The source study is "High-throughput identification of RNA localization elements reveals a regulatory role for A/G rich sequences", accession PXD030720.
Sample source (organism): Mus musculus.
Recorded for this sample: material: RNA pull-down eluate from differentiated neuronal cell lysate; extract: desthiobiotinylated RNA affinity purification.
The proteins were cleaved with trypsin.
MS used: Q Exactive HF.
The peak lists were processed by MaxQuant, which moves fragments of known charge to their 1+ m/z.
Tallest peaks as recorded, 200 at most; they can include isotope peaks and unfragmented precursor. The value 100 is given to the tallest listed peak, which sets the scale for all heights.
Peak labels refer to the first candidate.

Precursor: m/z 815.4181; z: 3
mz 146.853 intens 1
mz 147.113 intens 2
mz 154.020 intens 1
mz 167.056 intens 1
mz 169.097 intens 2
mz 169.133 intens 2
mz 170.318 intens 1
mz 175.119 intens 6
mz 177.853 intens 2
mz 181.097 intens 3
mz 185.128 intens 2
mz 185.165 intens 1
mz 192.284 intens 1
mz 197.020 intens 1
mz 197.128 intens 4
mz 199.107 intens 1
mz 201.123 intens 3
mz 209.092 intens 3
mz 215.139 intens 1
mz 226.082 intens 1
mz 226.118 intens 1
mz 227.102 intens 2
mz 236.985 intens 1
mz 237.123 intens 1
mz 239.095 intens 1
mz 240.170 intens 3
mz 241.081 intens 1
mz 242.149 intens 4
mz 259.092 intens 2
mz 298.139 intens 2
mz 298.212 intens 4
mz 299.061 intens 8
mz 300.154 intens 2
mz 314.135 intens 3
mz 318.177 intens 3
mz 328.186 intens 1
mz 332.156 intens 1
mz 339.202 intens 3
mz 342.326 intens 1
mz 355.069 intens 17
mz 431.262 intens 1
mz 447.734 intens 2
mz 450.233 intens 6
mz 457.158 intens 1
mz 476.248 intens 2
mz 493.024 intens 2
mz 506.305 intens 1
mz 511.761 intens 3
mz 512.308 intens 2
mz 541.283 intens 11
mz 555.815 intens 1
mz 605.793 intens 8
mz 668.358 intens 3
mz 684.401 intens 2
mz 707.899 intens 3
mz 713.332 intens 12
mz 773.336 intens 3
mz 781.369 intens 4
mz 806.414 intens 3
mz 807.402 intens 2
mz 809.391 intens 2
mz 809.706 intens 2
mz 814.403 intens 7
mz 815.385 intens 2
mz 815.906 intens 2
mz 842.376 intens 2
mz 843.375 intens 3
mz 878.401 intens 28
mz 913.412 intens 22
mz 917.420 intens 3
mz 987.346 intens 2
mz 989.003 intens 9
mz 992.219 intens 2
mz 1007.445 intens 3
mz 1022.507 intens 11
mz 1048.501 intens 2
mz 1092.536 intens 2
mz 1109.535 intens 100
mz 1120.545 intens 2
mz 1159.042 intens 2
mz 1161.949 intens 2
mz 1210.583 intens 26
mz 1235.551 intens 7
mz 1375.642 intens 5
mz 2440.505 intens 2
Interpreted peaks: y1 +R 175.119, y5 541.283, y7 +GD 713.332, y8 +E 842.376, y9 +A 913.412, y11 +PV 1109.535, y12 +T 1210.583, y12^2+ 605.793, y19^2+ 989.003, b2 +EP 227.102, b7 781.369, b9 +LQ 1022.507, b2-H2O 209.092, b4-H2O 450.233, a2 199.107, int(PV-CO) 169.133, int(PV) 197.128, int(VT) 201.123, int(QP) 226.118, int(IQ) 242.149, int(VAE) 300.154, int(PSE) 314.135, int(PIQ) 339.202, int(PSELQL) 668.358
Candidate peptides:
* EPIQPSELQLVTPVAEGDTGAHR, probability 99%
Formula: C105H170N30O37; Theoretical neutral mass: 2443.2343 Da; Precursor mass error: -0.8 ppm; Share of listed intensity explained: 59%; Cleavages seen: 11 of 22; Protein match: Ubiquitin carboxyl-terminal hydrolase 19 (Usp19, Q3UJD6); Position in protein: 948-970; Precursor neutral mass: 2443.232 Da; Order not shown by the fragments: E1-P2, I3-Q4, P5-E7, L8-Q9, L10-V11, P13-V14, G17-D18, T19-H22